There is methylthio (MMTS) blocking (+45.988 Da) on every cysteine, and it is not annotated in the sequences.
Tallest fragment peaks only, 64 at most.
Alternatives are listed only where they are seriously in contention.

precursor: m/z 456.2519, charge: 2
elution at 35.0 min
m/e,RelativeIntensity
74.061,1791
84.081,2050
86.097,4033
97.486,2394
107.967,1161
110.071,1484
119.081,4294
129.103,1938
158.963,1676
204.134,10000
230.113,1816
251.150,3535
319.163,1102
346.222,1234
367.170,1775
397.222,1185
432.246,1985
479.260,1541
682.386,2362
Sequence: TQHILDGK
Reliability: almost certain
Theoretical neutral mass: 910.4872 Da | Error: +2.2 ppm | Share of listed intensity explained: 75% | Protein: Nuclear polyadenylated RNA-binding protein 4 (HRP1, Q99383) | Protein positions: 219-226 | Species: Saccharomyces cerevisiae | Residues the ladder does not order: T1-Q2, G7-K8
Explained peaks: 74.061 is a1; 84.081 is K-NH3 immonium; 86.097 is L/I immonium; 110.071 is H immonium; 129.103 is y1-H2O; 204.134 is y2; 230.113 is b2; 251.150 is internal HI; 319.163 is y3; 367.170 is b3; 432.246 is y4; 479.260 is internal HILD; 682.386 is y6

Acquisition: The specimen is from Saccharomyces cerevisiae. Experimental condition: material: whole cell lysate, affinity pulldown eluate; medium: YPD; time: mid-exponential phase. Proteolysis was carried out with trypsin. Acquisition was done on Q Exactive.